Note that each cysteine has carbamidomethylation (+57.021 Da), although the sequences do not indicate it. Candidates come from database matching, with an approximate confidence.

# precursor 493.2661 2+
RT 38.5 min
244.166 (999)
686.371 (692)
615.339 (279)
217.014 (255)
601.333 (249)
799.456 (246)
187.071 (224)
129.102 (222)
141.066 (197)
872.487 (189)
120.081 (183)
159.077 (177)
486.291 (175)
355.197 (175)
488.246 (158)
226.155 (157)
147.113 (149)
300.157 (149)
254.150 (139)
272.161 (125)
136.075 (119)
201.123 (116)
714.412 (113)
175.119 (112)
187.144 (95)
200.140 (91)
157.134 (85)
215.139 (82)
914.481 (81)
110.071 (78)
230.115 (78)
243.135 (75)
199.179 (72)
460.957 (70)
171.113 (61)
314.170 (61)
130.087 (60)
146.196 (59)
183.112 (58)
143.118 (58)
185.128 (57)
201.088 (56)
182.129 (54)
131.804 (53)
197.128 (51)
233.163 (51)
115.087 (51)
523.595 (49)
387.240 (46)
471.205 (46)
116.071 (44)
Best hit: ADLAPHHPK
Est. probability: 99%
Not ruled out: none
Precursor mass error: +3.6 ppm; Share of listed intensity explained: 52%; Bond coverage: 6 of 8; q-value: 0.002; Taxon: Homo sapiens; Stretches of unproven order: P5-H7
Assignments:
110.071 Imm-H
129.102 y1-H2O
130.087 y1-NH3
147.113 y1
157.134 LA-CO internal
159.077 a2
185.128 LA internal
187.071 b2
226.155 y2-H2O
244.166 y2
272.161 a3
300.157 b3
615.339 y5
686.371 y6
799.456 y7
914.481 y8

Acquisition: The origin of the sample is Homo sapiens. Enzyme: trypsin. The instrument in this experiment was Q Exactive; ions were fragmented by HCD.